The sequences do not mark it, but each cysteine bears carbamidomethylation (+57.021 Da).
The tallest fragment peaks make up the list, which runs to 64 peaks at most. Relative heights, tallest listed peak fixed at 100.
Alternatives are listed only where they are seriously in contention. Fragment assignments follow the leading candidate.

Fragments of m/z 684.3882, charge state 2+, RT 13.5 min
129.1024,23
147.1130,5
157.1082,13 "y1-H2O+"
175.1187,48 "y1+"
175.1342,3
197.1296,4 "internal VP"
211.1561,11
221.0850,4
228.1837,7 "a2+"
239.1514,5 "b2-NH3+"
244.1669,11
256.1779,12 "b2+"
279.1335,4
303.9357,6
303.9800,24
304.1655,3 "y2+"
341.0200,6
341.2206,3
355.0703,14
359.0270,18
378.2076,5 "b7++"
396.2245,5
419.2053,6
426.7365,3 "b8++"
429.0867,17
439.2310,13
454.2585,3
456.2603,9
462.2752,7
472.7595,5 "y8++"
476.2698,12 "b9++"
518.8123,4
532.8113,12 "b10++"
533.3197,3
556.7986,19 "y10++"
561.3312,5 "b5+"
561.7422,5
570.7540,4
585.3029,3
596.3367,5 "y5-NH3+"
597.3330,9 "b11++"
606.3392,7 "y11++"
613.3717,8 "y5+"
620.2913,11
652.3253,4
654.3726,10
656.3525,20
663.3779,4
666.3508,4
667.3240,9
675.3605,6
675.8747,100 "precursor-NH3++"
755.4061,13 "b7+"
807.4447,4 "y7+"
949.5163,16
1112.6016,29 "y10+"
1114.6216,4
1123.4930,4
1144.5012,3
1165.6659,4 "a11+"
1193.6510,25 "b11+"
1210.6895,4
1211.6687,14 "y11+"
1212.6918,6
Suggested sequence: RVPAHGHPVIER
Estimated probability: 0.99
Chemical formula: C60H98N22O15
Theoretical neutral mass: 1366.7582 Da
Share of listed intensity explained: 54%
Measured neutral mass: 1366.762 Da
Order not shown by the fragments: P3-A4, G6-H7

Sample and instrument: The sample comes from Homo sapiens. The study asks how the traditional medicine Pien Tze Huang (PZH) inhibits enterovirus A71 replication. Human rhabdomyosarcoma (RD) cells infected with EV-A71 were treated with PZH or PBS for 24 h, and whole-cell proteomes were compared by label-free quantitative proteomics. Experimental condition: run type: blank. Cleaved with trypsin. MS/MS on Q Exactive HF, fragmentation by HCD.